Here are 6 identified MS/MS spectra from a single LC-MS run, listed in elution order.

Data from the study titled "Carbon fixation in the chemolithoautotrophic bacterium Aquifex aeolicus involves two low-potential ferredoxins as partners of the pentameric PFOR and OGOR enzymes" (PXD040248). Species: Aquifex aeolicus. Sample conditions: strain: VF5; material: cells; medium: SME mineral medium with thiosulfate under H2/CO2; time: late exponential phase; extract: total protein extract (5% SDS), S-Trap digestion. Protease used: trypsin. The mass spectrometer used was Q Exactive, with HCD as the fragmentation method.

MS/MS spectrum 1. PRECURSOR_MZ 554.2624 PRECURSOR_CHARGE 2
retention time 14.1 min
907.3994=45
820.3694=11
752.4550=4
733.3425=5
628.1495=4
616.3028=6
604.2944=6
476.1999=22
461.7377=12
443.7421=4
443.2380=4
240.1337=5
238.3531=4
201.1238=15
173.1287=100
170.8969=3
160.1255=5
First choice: SISSEKPSSEG, probability 99%
Peak labels:
173.1287 a2+
907.3994 y9+
476.1999 y5+
201.1238 b2+
820.3694 y8+
604.2944 y6+
733.3425 y7+

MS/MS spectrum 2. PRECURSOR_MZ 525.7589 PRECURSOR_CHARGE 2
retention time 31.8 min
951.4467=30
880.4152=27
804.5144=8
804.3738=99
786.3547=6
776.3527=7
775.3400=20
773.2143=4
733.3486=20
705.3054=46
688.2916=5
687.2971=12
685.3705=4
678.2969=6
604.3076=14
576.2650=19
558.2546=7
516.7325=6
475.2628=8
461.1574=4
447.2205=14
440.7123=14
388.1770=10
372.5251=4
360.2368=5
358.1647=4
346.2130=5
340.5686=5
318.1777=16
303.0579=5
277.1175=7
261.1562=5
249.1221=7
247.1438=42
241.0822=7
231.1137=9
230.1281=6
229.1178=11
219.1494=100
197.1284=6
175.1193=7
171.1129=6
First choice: VFVEEEGNK, probability 99%
Peak labels:
219.1494 a2+
804.3738 y7+
705.3054 y6+
247.1438 b2+
951.4467 y8+
733.3486 b6+
576.2650 y5+
318.1777 y3+
447.2205 y4+
604.3076 b5+
687.2971 y6-H2O+
229.1178 internal VE
475.2628 b4+
558.2546 y5-H2O+
786.3547 y7-H2O+
346.2130 b3+
261.1562 y2+

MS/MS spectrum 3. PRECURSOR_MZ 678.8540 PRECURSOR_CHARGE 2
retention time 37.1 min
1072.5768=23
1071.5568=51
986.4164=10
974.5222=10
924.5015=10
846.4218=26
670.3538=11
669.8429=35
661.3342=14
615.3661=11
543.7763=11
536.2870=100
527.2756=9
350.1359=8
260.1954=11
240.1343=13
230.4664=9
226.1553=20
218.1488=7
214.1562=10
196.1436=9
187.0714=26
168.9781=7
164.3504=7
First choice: EGVPKEEAEQIK, probability 90%
Peak labels:
536.2870 y9++
1071.5568 y9+
669.8429 precursor-H2O++
187.0714 b2+
846.4218 y7+
226.1553 internal PK
670.3538 precursor-NH3++
260.1954 y2+
974.5222 y8+
527.2756 y9-H2O++

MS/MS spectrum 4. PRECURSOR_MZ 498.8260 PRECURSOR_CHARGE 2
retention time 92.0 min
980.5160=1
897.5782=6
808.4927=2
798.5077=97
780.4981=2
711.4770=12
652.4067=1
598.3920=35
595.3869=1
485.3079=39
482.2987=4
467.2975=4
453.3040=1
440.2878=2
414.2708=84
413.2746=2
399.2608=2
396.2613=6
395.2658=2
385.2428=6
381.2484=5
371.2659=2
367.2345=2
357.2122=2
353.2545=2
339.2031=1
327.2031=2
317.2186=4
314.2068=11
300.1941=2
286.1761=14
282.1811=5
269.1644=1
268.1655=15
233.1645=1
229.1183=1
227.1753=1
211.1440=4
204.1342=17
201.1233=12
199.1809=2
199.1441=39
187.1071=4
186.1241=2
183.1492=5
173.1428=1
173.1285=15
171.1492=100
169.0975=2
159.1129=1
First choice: VVSLIAPIGK, probability 99%
Peak labels:
171.1492 a2+
798.5077 y8+
414.2708 y4+
199.1441 b2+
485.3079 y5+
598.3920 y6+
204.1342 y2+
173.1285 internal SL-CO
268.1655 b3-H2O+
286.1761 b3+
711.4770 y7+
201.1233 internal SL
314.2068 internal SLI
897.5782 y9+
396.2613 y4-H2O+
385.2428 internal SLIA
183.1492 internal PI-CO
381.2484 b4-H2O+
282.1811 internal IAP
317.2186 y3+
187.1071 y2-NH3+
211.1440 internal PI
169.0975 internal AP
780.4981 y8-H2O+
186.1241 y2-H2O+
371.2659 a4+
440.2878 y9-H2O++
199.1809 internal LI-CO
300.1941 y3-NH3+
395.2658 internal LIAP
413.2746 internal VSLI
399.2608 b4+
227.1753 internal LI
339.2031 internal APIG

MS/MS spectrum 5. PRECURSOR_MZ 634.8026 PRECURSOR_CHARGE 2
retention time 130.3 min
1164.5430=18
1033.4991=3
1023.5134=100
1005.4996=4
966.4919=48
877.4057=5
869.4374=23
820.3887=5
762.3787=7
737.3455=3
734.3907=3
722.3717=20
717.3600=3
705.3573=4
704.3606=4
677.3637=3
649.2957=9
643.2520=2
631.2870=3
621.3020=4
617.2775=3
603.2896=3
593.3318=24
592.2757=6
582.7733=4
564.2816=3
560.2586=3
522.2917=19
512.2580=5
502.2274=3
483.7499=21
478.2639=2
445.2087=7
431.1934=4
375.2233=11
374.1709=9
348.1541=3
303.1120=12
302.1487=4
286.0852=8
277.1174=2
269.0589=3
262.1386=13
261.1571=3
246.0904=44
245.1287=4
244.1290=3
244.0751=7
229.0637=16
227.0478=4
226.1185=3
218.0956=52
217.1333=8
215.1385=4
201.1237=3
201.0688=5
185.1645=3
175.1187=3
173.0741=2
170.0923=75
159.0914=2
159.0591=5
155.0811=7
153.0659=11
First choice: NMGPFEAFLDK, probability 99%
Peak labels:
1023.5134 y9+
218.0956 a2+
966.4919 y8+
246.0904 b2+
593.3318 y5+
869.4374 y7+
483.7499 y8++
722.3717 y6+
522.2917 y4+
229.0637 b2-NH3+
262.1386 y2+
303.1120 b3+
375.2233 y3+
374.1709 internal PFE
217.1333 internal PF-CO
286.0852 b3-NH3+
155.0811 internal GP
445.2087 internal PFEA
592.2757 internal PFEAF
512.2580 y9++
705.3573 internal PFEAFL
302.1487 internal GPF
431.1934 internal GPFE
1005.4996 y9-H2O+
245.1287 internal PF
704.3606 y6-H2O+
348.1541 internal FEA
261.1571 internal FL
244.1290 y2-H2O+
277.1174 internal FE

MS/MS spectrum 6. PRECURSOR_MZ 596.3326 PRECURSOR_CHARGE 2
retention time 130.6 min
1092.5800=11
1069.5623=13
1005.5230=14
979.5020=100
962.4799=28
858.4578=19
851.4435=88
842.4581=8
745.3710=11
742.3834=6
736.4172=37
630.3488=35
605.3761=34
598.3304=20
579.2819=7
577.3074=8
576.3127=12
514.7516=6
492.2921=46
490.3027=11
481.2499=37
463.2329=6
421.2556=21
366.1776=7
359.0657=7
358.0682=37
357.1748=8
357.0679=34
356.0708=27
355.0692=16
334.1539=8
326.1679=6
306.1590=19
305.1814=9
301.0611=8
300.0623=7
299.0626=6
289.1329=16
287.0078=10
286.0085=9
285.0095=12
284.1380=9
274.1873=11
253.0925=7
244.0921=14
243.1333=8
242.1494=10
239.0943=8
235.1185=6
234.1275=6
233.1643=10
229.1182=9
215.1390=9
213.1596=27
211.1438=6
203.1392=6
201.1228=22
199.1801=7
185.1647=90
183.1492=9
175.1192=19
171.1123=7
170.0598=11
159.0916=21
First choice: VLQDMLAFVR, probability 99%
Peak labels:
979.5020 y8+
185.1647 a2+
851.4435 y7+
492.2921 y4+
481.2499 y8-H2O++
736.4172 y6+
605.3761 y5+
962.4799 y8-NH3+
213.1596 b2+
421.2556 y3+
175.1192 y1+
244.0921 internal QD
274.1873 y2+
1092.5800 y9+
242.1494 internal LQ
357.1748 internal LQD